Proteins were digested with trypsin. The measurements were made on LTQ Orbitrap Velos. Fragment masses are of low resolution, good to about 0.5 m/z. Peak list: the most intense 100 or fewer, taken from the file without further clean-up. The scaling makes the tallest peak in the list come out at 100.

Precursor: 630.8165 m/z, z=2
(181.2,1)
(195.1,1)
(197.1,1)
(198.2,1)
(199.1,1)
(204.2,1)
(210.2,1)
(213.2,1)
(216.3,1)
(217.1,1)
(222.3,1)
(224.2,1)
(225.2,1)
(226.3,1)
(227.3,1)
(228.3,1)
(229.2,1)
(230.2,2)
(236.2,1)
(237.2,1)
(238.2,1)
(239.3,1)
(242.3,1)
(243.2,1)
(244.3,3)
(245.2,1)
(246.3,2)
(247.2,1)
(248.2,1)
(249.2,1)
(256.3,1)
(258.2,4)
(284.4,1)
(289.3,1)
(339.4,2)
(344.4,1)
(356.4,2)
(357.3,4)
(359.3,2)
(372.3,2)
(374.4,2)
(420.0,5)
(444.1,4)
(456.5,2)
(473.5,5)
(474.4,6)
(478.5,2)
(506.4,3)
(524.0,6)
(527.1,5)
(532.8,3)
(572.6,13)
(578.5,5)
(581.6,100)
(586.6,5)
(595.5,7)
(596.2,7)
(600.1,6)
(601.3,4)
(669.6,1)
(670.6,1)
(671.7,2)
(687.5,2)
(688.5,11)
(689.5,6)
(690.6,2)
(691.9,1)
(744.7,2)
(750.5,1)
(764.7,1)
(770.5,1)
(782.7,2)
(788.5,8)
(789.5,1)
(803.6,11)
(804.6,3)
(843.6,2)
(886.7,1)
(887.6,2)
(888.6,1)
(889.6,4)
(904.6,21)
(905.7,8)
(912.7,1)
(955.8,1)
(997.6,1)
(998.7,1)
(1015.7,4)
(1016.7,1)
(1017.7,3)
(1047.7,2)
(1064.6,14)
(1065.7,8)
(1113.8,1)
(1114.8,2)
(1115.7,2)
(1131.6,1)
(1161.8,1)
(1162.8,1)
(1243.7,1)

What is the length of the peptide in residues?
A total of 11 residues.

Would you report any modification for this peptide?
Yes, this peptide carries carbamidomethylation on C3.

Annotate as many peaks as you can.
y2 246.3, y3 374.4, y4 473.5, y6 688.5, y7 803.6, y8 904.6, y9 1064.6, y10(2+) 581.6, b7 788.5, b9 1015.7, y10-H2O(2+) 572.6, y6 13C 689.5, b7 13C 789.5, y7 13C 804.6, y8 13C 905.7, b9 13C 1016.7, y9 13C 1065.7

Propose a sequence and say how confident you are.
VPC[Carbamidomethyl]TDSQVQVK [almost certain]

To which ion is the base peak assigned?
The peak at m/z 581.6 is assigned to y10(2+), which represents the last 10 residues (PCTDSQVQVK), charge 2+.

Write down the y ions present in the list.
y2, y3, y4, y6, y7, y8, y9 and y10.